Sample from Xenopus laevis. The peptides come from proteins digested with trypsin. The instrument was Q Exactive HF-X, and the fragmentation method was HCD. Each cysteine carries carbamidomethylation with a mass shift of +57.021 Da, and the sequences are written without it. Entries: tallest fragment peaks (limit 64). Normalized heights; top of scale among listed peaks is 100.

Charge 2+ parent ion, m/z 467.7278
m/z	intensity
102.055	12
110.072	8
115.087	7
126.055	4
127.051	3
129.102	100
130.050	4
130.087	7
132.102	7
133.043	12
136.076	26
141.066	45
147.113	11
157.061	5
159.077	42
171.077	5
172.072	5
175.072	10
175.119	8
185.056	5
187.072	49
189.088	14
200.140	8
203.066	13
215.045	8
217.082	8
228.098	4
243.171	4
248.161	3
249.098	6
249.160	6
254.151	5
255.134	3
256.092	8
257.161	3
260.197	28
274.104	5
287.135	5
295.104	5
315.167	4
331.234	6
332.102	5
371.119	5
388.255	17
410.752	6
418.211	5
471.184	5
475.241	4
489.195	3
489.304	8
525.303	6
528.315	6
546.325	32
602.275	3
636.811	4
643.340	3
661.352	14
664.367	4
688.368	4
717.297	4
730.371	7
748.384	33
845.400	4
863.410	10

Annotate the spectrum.
187.072: b2; 159.077: a2; 748.384: y8; 546.325: y6; 260.197: y2; 388.255: y4; 661.352: y7; 203.066: internal-DS; 175.072: internal-DS-CO; 863.410: y9; 489.304: y5; 256.092: b3-H2O; 200.140: internal-AK; 132.102: y1; 730.371: y8-H2O; 528.315: y6-H2O; 331.234: y3; 371.119: b4-H2O; 274.104: b3; 287.135: internal-GTGA; 185.056: internal-DS-H2O; 243.171: y2-NH3; 845.400: y9-H2O; 643.340: y7-H2O; 257.161: internal-GAK

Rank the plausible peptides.
- ADSDGTGAKL - 0.99

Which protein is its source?
Integrin-binding sialoprotein (ibsp.L, B3SXQ6), residues 87 to 96.

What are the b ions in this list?
b2 and b3.

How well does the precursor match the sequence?
Against the calculated m/z of 467.7274, the error is +0.8 ppm.